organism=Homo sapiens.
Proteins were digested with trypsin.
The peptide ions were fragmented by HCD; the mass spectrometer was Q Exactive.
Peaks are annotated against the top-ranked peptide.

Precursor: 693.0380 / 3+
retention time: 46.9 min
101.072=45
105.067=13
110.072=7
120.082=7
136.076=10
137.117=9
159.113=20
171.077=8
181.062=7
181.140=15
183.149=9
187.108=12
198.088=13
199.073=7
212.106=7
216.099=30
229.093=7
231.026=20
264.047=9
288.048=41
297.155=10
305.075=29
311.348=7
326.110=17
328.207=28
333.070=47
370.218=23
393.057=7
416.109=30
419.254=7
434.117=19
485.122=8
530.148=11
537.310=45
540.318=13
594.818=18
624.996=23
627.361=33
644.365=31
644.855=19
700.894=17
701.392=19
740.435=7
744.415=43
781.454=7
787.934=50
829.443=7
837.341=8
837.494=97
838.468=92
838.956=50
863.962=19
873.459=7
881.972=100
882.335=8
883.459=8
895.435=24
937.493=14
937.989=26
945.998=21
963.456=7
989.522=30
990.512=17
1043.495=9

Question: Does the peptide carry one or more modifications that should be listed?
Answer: Yes. Modification entry: a heavy SILAC label on R18 and a heavy SILAC label on R20.

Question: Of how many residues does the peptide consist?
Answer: Number of residues: 20.

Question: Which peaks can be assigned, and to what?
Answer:
mz,ion
181.140,y1 +R(+6.02)
537.310,y10++
594.818,y11++ +D
644.365,y12++ +V
700.894,y13++ +L
744.415,y14++ +S
787.934,y15++ +S
838.468,y16++ +T
881.972,y17++ +S
945.998,y18++ +Q
989.522,y19++ +S
187.108,b2 +VS
829.443,y16-H2O++
873.459,y17-NH3++
937.493,y18-NH3++
297.155,b3-H2O
159.113,a2
101.072,imm. Q
701.392,y13++ isotope
937.989,y18-NH3++ isotope

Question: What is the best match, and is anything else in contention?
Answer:
1. VSQSTSSLVDTSVSATSR(+6.02)PR(+6.02) - 99%